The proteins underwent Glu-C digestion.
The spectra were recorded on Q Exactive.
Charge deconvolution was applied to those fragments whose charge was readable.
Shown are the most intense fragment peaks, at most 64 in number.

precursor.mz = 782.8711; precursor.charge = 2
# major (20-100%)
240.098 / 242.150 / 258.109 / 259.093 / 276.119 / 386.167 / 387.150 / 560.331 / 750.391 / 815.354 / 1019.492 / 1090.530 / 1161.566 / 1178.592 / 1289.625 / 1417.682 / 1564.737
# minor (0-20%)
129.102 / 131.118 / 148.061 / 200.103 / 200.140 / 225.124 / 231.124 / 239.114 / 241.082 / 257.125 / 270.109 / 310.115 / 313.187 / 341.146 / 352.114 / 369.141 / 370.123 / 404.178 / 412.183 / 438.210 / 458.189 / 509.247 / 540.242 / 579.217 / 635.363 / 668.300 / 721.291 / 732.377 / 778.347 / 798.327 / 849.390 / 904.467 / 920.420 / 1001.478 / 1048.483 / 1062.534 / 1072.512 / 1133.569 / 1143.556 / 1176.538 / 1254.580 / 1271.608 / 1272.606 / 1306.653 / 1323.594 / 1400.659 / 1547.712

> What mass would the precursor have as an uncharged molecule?
1563.728 Da, obtained as 2 × (m/z − 1.00728).

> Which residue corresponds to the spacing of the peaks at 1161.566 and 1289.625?
The separation is 128.059, consistent with glutamine (Q) at residue mass 128.059.

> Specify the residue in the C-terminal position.
Residue: glutamate (E).

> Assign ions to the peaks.
y1 +E (148.061) | y2 +Q (276.119) | y3 +Q (404.178) | y8 (815.354) | y13 (1323.594) | b2 +LQ (242.150) | b3 +A (313.187) | b6 +KHG (635.363) | b7 +D (750.391) | b9 +PG (904.467) | b10 +D (1019.492) | b11 +A (1090.530) | b12 +A (1161.566) | b13 +Q (1289.625) | b14 +Q (1417.682) | y2-H2O (258.109) | y2-NH3 (259.093) | y3-H2O (386.167) | y3-NH3 (387.150) | y4-NH3 (458.189) | y8-NH3 (798.327) | b2-NH3 (225.124) | b5-H2O (560.331) | b7-H2O (732.377) | b10-H2O (1001.478) | b11-H2O (1072.512) | b12-H2O (1143.556) | b13-H2O (1271.608) | b13-NH3 (1272.606) | b14-NH3 (1400.659) | a11 (1062.534) | a12 (1133.569) | parent (1564.737) | internal QA (200.103) | internal AK (200.140) | internal QQ (257.125) | internal GDP (270.109) | internal HGD (310.115) | internal PGDA (341.146) | internal PGDAA (412.183) | internal KHGD (438.210) | internal PGDAAQ (540.242)

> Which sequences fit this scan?
LQAKHGDPGDAAQQE, secure, 99%

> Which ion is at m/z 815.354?
m/z 815.354 is y8: the last 8 residues (PGDAAQQE), charge 1+.

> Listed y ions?
y1, y2, y3, y8 and y13.